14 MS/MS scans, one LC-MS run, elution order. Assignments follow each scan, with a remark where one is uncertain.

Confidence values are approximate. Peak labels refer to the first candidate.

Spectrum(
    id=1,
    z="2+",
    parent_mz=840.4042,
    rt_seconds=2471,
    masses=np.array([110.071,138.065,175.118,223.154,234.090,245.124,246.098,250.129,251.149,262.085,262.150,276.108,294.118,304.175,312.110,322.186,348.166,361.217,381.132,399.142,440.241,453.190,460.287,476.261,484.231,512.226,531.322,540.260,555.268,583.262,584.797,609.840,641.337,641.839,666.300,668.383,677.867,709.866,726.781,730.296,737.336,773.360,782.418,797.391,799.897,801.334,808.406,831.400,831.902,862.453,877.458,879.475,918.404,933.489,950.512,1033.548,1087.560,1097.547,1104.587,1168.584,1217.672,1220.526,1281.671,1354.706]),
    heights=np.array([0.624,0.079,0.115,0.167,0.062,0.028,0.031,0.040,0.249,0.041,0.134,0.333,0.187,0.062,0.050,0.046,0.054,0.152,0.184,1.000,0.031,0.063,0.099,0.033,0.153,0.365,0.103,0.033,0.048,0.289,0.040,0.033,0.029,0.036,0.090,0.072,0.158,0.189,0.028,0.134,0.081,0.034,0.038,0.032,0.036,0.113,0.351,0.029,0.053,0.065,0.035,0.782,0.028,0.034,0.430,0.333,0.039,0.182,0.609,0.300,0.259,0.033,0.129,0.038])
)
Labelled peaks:
* 175.118 = y1 +R
* 262.150 = y2 +S
* 361.217 = y3 +V
* 460.287 = y4 +V
* 531.322 = y5 +A
* 668.383 = y6 +H
* 782.418 = y7 +N
* 879.475 = y8 +P
* 440.241 = y8++
* 950.512 = y9 +A
* 1097.547 = y10 +M[+15.9949]
* 1168.584 = y11 +A
* 584.797 = y11++
* 1281.671 = y12 +L
* 641.337 = y12++
* 709.866 = y13++ +H
* 262.085 = b2 +SC[+71.0371]
* 399.142 = b3 +H
* 512.226 = b4 +L
* 583.262 = b5 +A
* 730.296 = b6 +M[+15.9949]
* 801.334 = b7 +A
* 1220.526 = b11
* 245.124 = y2-NH3
* 862.453 = y8-NH3
* 933.489 = y9-NH3
* 1033.548 = y10-CH4SO
* 1104.587 = y11-CH4SO
* 1217.672 = y12-CH4SO
* 677.867 = y13-CH4SO++
* 381.132 = b3-H2O
* 666.300 = b6-CH4SO
* 737.336 = b7-CH4SO
* 234.090 = a2
* 484.231 = a4
* 555.268 = a5
* 808.406 = parent-CH4SO++
* 831.400 = parent-H2O++
* 223.154 = int. HL-CO
* 251.149 = int. HL
* 312.110 = int. C[+71.0371]H
* 322.186 = int. HLA
* 110.071 = Imm-H
* 641.839 = y12++ isotope
* 831.902 = parent-H2O++ isotope
Peptide: SC[+71.0371]HLAM[+15.9949]APNHAVVSR (75%)
Measured neutral mass: 1678.794 Da

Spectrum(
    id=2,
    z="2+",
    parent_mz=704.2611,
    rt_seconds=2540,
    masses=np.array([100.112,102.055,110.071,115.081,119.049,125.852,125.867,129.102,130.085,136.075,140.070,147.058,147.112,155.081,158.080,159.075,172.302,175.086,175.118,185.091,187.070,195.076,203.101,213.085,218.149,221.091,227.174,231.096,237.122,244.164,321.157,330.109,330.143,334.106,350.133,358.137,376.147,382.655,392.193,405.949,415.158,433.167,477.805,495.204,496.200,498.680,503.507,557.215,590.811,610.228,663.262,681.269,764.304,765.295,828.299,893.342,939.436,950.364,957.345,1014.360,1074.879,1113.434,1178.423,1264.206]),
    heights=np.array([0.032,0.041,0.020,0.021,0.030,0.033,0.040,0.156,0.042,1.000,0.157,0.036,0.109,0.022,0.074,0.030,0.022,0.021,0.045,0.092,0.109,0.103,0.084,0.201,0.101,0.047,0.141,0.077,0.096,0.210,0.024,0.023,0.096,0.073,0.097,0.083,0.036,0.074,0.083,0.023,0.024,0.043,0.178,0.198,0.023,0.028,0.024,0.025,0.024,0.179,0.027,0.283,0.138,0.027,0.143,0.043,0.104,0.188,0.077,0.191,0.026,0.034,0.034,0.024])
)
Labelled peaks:
* 147.112 = y1 +K
* 218.149 = y2 +A
* 392.193 = y3 +C[+71.0371]
* 495.204 = y4 +C
* 610.228 = y5 +D
* 681.269 = y6 +A
* 828.299 = y7 +M[+15.9949]
* 957.345 = y8 +E
* 1014.360 = y9 +G
* 231.096 = b2 +ET
* 129.102 = y1-H2O
* 130.085 = y1-NH3
* 663.262 = y6-H2O
* 764.304 = y7-CH4SO
* 893.342 = y8-CH4SO
* 950.364 = y9-CH4SO
* 498.680 = y9-H2O++
* 1113.434 = y10-CH4SO
* 213.085 = b2-H2O
* 376.147 = b3-H2O
* 433.167 = b4-H2O
* 102.055 = a1
* 203.101 = a2
* 159.075 = int. GE-CO
* 187.070 = int. GE
* 221.091 = int. YG
* 334.106 = int. GEM[+15.9949]
* 350.133 = int. YGE
* 136.075 = Imm-Y
Peptide: ETYGEM[+15.9949]ADCC[+71.0371]AK (75%)
Measured neutral mass: 1406.508 Da

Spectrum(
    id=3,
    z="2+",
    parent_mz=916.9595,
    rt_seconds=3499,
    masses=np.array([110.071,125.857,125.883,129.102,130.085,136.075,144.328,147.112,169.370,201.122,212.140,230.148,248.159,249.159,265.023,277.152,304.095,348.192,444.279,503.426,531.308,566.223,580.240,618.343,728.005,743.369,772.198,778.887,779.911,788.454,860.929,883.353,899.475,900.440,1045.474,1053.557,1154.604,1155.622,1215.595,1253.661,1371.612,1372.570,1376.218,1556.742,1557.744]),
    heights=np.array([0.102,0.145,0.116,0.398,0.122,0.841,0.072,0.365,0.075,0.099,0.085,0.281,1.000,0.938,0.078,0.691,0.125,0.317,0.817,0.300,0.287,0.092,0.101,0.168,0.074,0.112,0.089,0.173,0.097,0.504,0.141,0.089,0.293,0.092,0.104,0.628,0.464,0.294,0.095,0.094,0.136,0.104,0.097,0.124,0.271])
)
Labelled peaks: no assignments
Peptide: unassigned
Measured neutral mass: 1831.904 Da

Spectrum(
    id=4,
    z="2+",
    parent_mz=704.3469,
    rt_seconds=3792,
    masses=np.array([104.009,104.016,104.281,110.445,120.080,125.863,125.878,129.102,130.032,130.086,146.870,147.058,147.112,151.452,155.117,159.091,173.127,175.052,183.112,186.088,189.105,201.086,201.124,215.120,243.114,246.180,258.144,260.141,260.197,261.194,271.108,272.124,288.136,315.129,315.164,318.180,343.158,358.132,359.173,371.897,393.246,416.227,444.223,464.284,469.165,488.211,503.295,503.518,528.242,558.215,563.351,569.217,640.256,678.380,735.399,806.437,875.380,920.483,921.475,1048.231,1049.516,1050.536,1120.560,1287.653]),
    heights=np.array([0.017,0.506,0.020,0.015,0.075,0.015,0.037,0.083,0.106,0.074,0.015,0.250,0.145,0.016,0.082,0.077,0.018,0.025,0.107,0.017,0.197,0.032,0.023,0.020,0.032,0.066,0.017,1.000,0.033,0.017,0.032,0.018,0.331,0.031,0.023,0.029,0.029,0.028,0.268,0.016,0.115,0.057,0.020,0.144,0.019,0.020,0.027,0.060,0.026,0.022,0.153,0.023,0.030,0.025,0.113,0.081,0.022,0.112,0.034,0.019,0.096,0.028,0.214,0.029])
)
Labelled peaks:
* 147.112 = y1 +K
* 246.180 = y2 +V
* 393.246 = y3 +F
* 464.284 = y4 +A
* 563.351 = y5 +V
* 678.380 = y6 +D
* 735.399 = y7 +G
* 806.437 = y8 +A
* 920.483 = y9 +N
* 1049.516 = y10 +E
* 1120.560 = y11 +A
* 288.136 = b2 +C[+71.0371]L
* 359.173 = b3 +A
* 488.211 = b4 +E
* 129.102 = y1-H2O
* 130.086 = y1-NH3
* 147.058 = a1
* 260.141 = a2
* 186.088 = int. NA
* 201.086 = int. AE
* 272.124 = int. GDV
* 315.129 = int. AEN
* 318.180 = int. VAF
* 343.158 = int. AGDV
* 358.132 = int. NAGD
* 120.080 = Imm-F
Peptide: C[+71.0371]LAENAGDVAFVK (75%)
Measured neutral mass: 1406.679 Da

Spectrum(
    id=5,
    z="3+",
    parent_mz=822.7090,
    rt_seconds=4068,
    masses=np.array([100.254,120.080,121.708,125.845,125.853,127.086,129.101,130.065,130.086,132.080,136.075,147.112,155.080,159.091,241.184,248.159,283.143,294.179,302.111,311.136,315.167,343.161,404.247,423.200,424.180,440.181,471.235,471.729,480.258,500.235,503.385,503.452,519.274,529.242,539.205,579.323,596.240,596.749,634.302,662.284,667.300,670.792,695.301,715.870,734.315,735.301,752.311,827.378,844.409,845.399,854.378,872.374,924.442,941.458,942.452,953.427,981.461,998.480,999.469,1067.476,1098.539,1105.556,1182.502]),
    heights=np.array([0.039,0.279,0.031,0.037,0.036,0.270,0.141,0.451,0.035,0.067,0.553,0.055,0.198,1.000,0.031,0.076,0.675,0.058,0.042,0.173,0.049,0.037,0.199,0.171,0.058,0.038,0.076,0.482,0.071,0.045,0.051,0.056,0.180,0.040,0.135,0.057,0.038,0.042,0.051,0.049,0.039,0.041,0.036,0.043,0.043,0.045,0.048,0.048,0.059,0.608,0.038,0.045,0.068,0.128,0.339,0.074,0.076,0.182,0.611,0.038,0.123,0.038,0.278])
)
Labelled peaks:
* 147.112 = y1 +K
* 248.159 = y2 +T
* 404.247 = y4 +GV
* 519.274 = y5 +N[+0.9840]
* 634.302 = y6 +D
* 845.399 = y8 +PN
* 423.200 = y8++
* 942.452 = y9 +P
* 471.729 = y9++
* 999.469 = y10 +G
* 500.235 = y10++
* 1098.539 = y11 +V
* 311.136 = b2 +YF
* 440.181 = b3 +E
* 854.378 = b7
* 953.427 = b8 +V
* 1067.476 = b9 +N
* 1182.502 = b10 +D
* 129.101 = y1-H2O
* 130.086 = y1-NH3
* 827.378 = y8-H2O
* 924.442 = y9-H2O
* 981.461 = y10-H2O
* 283.143 = a2
* 127.086 = int. GP-CO
* 155.080 = int. GP
* 302.111 = int. DW
* 424.180 = int. PPND
* 539.205 = int. PPNDN[+0.9840]
* 120.080 = Imm-F
* 136.075 = Imm-Y
* 159.091 = Imm-W
Peptide: YFENGKDVNDWVGPPNDN[+0.9840]GVTK (99%)
Mass error: -3.4 ppm; Intensity explained: 78%; Bond coverage: 15 of 21; Source protein: Alpha-amylase 1A (AMY1A, P0DUB6); Measured neutral mass: 2465.105 Da

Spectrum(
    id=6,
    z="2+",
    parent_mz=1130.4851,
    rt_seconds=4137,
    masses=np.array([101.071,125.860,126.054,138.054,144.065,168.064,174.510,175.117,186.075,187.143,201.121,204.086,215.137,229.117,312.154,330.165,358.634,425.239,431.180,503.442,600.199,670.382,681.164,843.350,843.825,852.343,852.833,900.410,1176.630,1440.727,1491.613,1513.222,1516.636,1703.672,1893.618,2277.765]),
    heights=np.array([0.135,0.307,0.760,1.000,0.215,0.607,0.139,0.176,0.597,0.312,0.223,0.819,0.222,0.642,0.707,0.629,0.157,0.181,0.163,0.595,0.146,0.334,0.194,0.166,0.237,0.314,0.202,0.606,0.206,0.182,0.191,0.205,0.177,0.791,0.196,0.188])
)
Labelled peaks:
* 175.117 = y1 +R
* 900.410 = y6
* 1491.613 = y12
* 1703.672 = y14 +PD
* 852.343 = y14++
* 229.117 = b2 +EV
* 330.165 = b3 +T
* 843.825 = y14-NH3++
* 312.154 = b3-H2O
* 425.239 = b4-H2O
* 201.121 = a2
Peptide: EVTINPDTTCGNDWVC[+71.0371]EHR (35%)
Measured neutral mass: 2258.956 Da

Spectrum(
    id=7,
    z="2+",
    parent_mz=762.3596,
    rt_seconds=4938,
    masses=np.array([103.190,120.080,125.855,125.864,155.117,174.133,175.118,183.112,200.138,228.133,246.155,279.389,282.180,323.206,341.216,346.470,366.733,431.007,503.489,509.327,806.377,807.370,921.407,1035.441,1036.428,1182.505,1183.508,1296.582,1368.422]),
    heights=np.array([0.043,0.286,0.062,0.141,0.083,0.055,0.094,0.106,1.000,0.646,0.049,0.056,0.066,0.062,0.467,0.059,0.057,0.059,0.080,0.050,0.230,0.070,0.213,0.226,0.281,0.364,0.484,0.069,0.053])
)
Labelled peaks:
* 175.118 = y1 +R
* 246.155 = y2 +A
* 806.377 = y7
* 921.407 = y8 +D
* 1036.428 = y9 +N[+0.9840]
* 1183.508 = y10 +F
* 1296.582 = y11 +L
* 228.133 = b2 +NL
* 341.216 = b3 +L
* 323.206 = b3-H2O
* 200.138 = a2
* 120.080 = Imm-F
Peptide: NLLFN[+0.9840]DNTECLAR (98%)
Mass error: -2.6 ppm; Intensity explained: 70%; Bond coverage: 7 of 12; Source protein: Lactotransferrin (LTF, P02788); Measured neutral mass: 1522.705 Da

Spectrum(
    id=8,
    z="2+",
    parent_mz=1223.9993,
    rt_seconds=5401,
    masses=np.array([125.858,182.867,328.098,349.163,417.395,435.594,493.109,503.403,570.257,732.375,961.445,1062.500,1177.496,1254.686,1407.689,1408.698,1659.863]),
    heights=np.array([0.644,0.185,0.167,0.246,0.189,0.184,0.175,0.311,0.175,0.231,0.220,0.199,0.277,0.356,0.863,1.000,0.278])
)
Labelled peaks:
* 349.163 = y2 +C[+71.0371]R
* 732.375 = y6
* 961.445 = y8 +ND
* 1062.500 = y9 +T
* 570.257 = b6-H2O
Peptide: GSWGTVCDDYWDTNDANVVC[+71.0371]R (40%)
Measured neutral mass: 2445.984 Da

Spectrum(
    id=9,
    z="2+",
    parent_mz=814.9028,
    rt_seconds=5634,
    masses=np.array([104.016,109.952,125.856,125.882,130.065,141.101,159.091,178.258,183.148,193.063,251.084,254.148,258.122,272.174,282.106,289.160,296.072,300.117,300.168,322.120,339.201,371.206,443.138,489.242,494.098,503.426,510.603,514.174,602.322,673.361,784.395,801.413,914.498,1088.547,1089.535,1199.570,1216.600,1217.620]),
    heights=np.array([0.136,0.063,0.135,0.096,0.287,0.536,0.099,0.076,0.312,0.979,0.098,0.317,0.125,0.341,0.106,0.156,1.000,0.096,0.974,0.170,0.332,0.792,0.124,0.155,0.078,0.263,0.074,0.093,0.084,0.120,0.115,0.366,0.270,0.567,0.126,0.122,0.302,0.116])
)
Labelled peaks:
* 489.242 = y4
* 673.361 = y6 +IA
* 1088.547 = y10
* 1216.600 = y11 +Q
* 300.117 = b3 +DSP
* 1199.570 = y11-NH3
* 282.106 = b3-H2O
Peptide: DSPIQCIQAIAENRA (85%)
Mass error: -4.8 ppm; Intensity explained: 14%; Bond coverage: 5 of 14; Source protein: Lactotransferrin (LTF, P02788); Measured neutral mass: 1627.791 Da

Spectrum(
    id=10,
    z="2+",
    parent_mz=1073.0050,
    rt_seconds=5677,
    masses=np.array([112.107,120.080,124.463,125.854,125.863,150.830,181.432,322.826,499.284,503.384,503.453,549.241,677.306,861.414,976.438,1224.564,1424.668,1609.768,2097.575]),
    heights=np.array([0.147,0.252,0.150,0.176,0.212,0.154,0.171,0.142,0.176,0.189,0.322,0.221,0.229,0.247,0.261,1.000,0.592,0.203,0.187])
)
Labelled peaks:
* 549.241 = y5
* 677.306 = y6 +Q
* 861.414 = y8 +AI
* 976.438 = y9 +D
* 1224.564 = y11 +TF
* 1424.668 = y13 +SI
* 1609.768 = y15 +GQ
* 120.080 = Imm-F
Peptide: VFSSNGQSITFDAIQEACAR as its M+1 isotope (90%)
Intensity explained: 60%; Bond coverage: 7 of 19; Measured neutral mass: 2143.995 Da (M+1 peak)

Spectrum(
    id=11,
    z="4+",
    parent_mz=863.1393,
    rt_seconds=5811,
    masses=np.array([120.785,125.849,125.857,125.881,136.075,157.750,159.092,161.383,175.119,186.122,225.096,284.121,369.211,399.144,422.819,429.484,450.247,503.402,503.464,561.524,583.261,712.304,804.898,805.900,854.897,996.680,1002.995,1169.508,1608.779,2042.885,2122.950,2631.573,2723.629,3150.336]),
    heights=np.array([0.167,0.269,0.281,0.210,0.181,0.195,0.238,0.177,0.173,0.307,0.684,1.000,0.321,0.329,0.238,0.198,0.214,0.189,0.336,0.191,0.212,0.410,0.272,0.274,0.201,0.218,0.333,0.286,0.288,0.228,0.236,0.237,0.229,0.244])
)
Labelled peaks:
* 1608.779 = y15
* 804.898 = y15++
* 1002.995 = y19++
* 225.096 = b2 +SH
* 399.144 = b3 +C[+71.0371]
* 583.261 = b5 +IA
* 712.304 = b6 +E
* 284.121 = int. PAD
* 369.211 = int. PSLA
Peptide: SHC[+71.0371]IAEVENDEM[+15.9949]PADLPSLAADFVESKDVCK (40%)
Measured neutral mass: 3448.528 Da

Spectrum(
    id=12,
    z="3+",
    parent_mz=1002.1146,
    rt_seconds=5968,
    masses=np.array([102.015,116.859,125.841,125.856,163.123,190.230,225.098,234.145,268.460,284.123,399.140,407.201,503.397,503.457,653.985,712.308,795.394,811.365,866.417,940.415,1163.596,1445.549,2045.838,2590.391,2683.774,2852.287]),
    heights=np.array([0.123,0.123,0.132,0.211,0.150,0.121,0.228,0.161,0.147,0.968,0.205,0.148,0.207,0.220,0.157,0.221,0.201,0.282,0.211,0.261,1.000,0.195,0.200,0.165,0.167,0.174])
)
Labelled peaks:
* 234.145 = y2 +SK
* 795.394 = y7
* 866.417 = y8 +A
* 1163.596 = y11 +PSL
* 225.098 = b2 +SH
* 399.140 = b3 +C[+71.0371]
* 712.308 = b6 +IAE
* 811.365 = b7 +V
* 940.415 = b8 +E
* 1445.549 = b12
* 284.123 = int. PAD
Peptide: SHC[+71.0371]IAEVENDEM[+15.9949]PADLPSLAADFVESK (40%)
Measured neutral mass: 3003.322 Da

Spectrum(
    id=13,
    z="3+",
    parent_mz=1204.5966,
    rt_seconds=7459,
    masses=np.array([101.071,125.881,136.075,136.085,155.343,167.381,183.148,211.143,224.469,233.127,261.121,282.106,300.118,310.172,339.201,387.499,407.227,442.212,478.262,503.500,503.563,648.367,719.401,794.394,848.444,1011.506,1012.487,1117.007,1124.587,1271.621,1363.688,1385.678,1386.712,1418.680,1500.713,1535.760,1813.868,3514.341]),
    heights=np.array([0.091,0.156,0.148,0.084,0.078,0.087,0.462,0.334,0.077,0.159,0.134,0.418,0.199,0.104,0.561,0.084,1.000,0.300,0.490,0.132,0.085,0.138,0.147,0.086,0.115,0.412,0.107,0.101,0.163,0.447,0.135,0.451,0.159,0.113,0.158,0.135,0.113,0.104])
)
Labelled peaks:
* 310.172 = y2 +YK
* 407.227 = y3 +P
* 478.262 = y4 +A
* 648.367 = y6 +GL
* 719.401 = y7 +A
* 848.444 = y8 +E
* 1011.506 = y9 +Y
* 1124.587 = y10 +I
* 1385.678 = y13 +GGF
* 1500.713 = y14 +D
* 1271.621 = y24++
* 1363.688 = y26++ +AI
* 1535.760 = y29++ +CIQ
* 300.118 = b3 +DSP
* 1418.680 = y27-H2O++
* 282.106 = b3-H2O
* 183.148 = int. PI-CO
* 211.143 = int. PI
* 233.127 = int. PY-CO
* 261.121 = int. PY
* 339.201 = int. PIQ
* 101.071 = Imm-Q
* 136.075 = Imm-Y
Peptide: DSPIQCIQAIAEN[+0.9840]RADAVTLDGGFIYEAGLAPYK as its M+1 isotope (85%)
Intensity explained: 79%; Bond coverage: 14 of 33; Source protein: Lactotransferrin (LTF, P02788); Measured neutral mass: 3610.768 Da (M+1 peak)

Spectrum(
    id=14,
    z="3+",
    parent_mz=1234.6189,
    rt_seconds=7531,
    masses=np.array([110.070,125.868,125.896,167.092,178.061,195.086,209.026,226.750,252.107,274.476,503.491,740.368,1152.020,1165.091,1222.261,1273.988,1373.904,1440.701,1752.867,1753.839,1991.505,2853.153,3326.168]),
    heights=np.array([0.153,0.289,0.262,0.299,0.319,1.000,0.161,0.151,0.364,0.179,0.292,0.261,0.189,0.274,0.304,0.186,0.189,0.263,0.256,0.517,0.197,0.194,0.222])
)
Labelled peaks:
* 740.368 = y6
* 1165.091 = y20++
* 1752.867 = y32++
* 195.086 = b2 +GH
* 252.107 = b3 +G
* 1753.839 = b33-H2O++
* 167.092 = a2
* 110.070 = Imm-H
Peptide: GHGAGGASILTFWDARLYKMAVGFMLAHPYGFTR as its M+3 isotope (60%)
Measured neutral mass: 3700.835 Da (M+3 peak)

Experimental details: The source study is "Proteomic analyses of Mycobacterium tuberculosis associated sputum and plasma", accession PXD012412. Species listed for the study: Mycobacterium tuberculosis and Homo sapiens. Proteomic survey of sputum and blood plasma from people with active tuberculosis, latent tuberculosis and healthy individuals, aiming to find biomarkers that distinguish infection outcomes. Sample details: extract: FASP tryptic digest. Digestion of the proteins employed trypsin. Measured on Q Exactive (HCD).